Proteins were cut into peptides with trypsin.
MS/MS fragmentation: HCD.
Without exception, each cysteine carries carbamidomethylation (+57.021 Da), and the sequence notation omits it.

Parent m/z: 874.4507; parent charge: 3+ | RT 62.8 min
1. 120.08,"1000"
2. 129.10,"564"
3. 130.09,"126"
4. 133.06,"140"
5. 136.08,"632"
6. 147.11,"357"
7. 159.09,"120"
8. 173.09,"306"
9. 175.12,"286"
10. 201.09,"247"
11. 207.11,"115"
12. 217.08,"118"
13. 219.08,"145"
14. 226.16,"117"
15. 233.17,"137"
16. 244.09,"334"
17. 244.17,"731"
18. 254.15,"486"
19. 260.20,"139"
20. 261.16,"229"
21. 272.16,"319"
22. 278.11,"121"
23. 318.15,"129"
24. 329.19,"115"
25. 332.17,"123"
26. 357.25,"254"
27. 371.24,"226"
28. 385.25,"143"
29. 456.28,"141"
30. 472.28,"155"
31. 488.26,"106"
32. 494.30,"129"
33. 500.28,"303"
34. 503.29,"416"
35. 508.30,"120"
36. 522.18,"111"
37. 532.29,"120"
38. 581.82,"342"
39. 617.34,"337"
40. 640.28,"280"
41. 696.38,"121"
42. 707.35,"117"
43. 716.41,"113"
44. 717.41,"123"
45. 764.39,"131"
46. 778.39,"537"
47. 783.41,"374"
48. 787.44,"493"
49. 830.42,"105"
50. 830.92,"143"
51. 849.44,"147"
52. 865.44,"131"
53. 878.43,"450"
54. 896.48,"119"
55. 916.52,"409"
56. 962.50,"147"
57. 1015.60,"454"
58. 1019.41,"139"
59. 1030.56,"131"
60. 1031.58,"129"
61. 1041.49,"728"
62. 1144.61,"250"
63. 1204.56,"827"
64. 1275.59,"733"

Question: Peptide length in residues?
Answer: 24 amino acid residues.

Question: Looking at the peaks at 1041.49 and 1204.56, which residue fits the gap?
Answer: A gap of 163.07 fits tyrosine (Y), residue mass 163.06.

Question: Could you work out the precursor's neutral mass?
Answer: M = (m/z − 1.00728) × 3 = 2620.330 Da.

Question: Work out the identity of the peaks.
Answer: 120.08 (F immonium); 129.10 (y1-H2O); 130.09 (y1-NH3); 136.08 (Y immonium); 147.11 (y1); 219.08 (internal M(ox)A); 226.16 (y2-H2O); 244.17 (y2); 254.15 (b3-H2O); 272.16 (b3); 278.11 (internal YN); 318.15 (internal AVM(ox)); 332.17 (internal M(ox)AL); 357.25 (y3); 385.25 (b4); 456.28 (b5); 472.28 (y4); 508.30 (b11 2+); 522.18 (internal NYED); 581.82 (b12 2+); 617.34 (b13 2+); 764.39 (y6); 878.43 (y7); 916.52 (b10); 1015.60 (b11); 1041.49 (y8); 1144.61 (b12-H2O); 1204.56 (y9); 1275.59 (y10)

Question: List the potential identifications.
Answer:
1. ASLLAGKGFAVM(ox)ALAYYNYEDLPK (very high)

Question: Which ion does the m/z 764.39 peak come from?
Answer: The annotation at m/z 764.39 is y6, which stands for the last 6 residues (YEDLPK), charge 1+.

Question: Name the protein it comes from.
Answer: Acyl-coenzyme A thioesterase 1 (ACOT1, Q86TX2), residues 175 to 198; the same sequence is also encoded elsewhere (other genes: 1).